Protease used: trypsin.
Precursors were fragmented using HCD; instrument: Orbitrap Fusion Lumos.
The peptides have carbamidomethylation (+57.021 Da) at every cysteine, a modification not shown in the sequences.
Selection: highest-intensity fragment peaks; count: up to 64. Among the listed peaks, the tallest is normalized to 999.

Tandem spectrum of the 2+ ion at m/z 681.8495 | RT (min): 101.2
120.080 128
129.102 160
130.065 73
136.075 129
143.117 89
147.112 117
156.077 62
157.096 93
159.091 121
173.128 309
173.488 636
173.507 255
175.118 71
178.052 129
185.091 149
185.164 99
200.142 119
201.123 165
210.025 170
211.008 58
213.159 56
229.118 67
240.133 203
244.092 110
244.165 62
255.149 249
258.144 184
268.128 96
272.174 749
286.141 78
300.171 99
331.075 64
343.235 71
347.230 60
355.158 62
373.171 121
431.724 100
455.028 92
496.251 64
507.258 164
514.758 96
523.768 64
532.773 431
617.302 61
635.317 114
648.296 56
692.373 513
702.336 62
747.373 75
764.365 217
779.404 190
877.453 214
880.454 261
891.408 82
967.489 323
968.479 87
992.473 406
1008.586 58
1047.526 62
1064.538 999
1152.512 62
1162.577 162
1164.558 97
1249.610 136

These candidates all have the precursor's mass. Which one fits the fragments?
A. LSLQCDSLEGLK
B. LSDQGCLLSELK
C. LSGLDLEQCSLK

Answer: C, LSGLDLEQCSLK. b and y ions matched to peaks: 4 for A, 4 for B and 11 for C.

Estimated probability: 99%
Annotated peaks: {"147.112": "y1", "347.230": "y3", "507.258": "y4", "635.317": "y5", "764.365": "y6", "877.453": "y7", "992.473": "y8", "1162.577": "y10", "1249.610": "y11", "201.123": "b2", "258.144": "b3", "129.102": "y1-H2O", "617.302": "y5-H2O", "240.133": "b3-H2O", "173.128": "a2", "286.141": "GLD internal", "373.171": "SGLD internal"}